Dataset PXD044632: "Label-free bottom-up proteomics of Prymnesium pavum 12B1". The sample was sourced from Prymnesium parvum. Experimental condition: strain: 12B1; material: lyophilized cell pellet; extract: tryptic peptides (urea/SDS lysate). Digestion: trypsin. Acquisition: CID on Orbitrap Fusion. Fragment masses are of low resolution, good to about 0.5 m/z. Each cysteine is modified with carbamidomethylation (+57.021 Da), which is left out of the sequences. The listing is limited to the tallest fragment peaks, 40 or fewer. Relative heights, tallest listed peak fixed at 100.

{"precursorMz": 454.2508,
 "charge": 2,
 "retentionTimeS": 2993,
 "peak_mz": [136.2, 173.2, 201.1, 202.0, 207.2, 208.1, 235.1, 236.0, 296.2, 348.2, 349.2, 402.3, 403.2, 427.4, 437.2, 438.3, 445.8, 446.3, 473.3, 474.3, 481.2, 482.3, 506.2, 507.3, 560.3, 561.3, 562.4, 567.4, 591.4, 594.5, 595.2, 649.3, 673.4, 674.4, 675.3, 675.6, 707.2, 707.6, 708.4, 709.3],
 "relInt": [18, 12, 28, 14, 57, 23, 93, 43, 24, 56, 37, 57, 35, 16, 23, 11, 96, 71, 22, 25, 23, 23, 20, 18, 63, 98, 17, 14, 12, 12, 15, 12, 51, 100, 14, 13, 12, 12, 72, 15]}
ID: AYLSAINR - 99%
Explained intensity: 32%
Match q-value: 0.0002
Protein match: 2-isopropylmalate synthase (AB1Y20_001976, A0AB34J9P6)
Taxon: Prymnesium parvum
Precursor neutral mass: 906.487 Da
Stretches of unproven order: A1-Y2, I6-R8
Matched peaks: 235.1 b2, 560.3 y5, 402.3 y3, 207.2 a2, 348.2 b3, 673.4 y6, 473.3 y4, 506.2 b5, 136.2 imm(Y)